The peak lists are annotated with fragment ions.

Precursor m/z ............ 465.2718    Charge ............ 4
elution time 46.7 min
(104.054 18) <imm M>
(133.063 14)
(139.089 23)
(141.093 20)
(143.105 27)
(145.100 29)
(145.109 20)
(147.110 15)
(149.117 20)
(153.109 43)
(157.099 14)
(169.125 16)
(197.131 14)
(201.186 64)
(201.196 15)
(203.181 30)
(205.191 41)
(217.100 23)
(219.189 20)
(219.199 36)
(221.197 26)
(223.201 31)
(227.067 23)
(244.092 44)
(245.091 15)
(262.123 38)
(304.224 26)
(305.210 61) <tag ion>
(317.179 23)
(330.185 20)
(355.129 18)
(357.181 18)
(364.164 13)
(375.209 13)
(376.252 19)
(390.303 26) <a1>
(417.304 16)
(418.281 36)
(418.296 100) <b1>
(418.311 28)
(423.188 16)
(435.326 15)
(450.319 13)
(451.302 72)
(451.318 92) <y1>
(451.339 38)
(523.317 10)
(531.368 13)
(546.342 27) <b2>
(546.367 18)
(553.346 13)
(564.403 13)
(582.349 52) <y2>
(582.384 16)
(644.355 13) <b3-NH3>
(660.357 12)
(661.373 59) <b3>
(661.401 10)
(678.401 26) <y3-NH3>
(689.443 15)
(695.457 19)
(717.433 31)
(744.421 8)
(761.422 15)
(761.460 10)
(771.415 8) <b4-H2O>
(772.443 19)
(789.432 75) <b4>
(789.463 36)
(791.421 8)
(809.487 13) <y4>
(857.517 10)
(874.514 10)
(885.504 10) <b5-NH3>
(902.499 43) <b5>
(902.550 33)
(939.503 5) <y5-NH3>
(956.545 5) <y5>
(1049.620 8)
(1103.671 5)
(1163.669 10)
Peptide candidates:
#1 [+304.2054]-LQDQIFNLMK[+304.2054], probability 99%
Monoisotopic mass: 1857.0644 Da
Precursor error: -3.4 ppm
Backbone bonds with an ion: 8 of 9
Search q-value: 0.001
Protein match: RGS domain-containing protein (RGS10, A0ABI7WX82)
Species: Felis catus
Observed mass: 1857.058 Da

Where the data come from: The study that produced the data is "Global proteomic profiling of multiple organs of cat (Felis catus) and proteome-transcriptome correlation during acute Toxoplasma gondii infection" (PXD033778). The analysed material came from Felis catus. The sample: time: 7 days post-infection. Digestion was done with trypsin. Measurements were performed with TripleTOF 5600 as the instrument.